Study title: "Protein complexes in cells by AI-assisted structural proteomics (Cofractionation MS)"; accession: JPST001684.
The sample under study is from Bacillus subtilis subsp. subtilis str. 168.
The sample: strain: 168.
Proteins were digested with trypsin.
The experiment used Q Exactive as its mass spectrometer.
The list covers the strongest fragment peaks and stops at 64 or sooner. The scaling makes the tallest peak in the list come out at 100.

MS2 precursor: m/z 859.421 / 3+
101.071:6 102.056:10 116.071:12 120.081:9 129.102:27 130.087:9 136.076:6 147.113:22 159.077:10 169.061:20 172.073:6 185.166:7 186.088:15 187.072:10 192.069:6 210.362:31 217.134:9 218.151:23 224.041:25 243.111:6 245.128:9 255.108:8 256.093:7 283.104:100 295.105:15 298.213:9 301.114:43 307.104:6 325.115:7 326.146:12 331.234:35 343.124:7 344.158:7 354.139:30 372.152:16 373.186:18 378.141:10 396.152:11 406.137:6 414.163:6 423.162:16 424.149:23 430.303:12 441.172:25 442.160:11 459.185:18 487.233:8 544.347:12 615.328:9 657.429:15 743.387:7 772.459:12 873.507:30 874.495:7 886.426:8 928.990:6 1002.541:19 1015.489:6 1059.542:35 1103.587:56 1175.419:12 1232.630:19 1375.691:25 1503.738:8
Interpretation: EGNASPFQNKQE[+14.0157]ETETDLNVLAK 0.75; alternatively EGNASPFQNKQEE[+14.0157]TETDLNVLAK 0.10
Protein match: Uncharacterized protein YjoA (yjoA, O34334) | Residues: 61-83 | Species: Bacillus subtilis | Observed mass: 2575.241 Da
Fragment assignments for the leading candidate:
283.104  b3-H2O
1103.587  y10
301.114  b3
1059.542  y18^2
331.234  y3
354.139  b4-H2O
873.507  y8
129.102  y1-H2O
441.172  b5-H2O
1375.691  y12
218.151  y2
147.113  y1
169.061  b2-H2O
1232.630  y11
1002.541  y9
373.186  int(PFQ)
459.185  b5
372.152  b4
657.429  y6
186.088  int(NA)
430.303  y4
772.459  y7
544.347  y5
442.160  b5-NH3
102.056  a1
187.072  b2
159.077  a2
120.081  immonium F
217.134  int(PF-CO)
615.328  int(PFQNK)
130.087  y1-NH3
245.128  int(PF)
1503.738  y13
487.233  int(PFQN)
743.387  int(PFQNKQ)
344.158  a4
101.071  immonium Q
243.111  int(QN)
172.073  int(GN)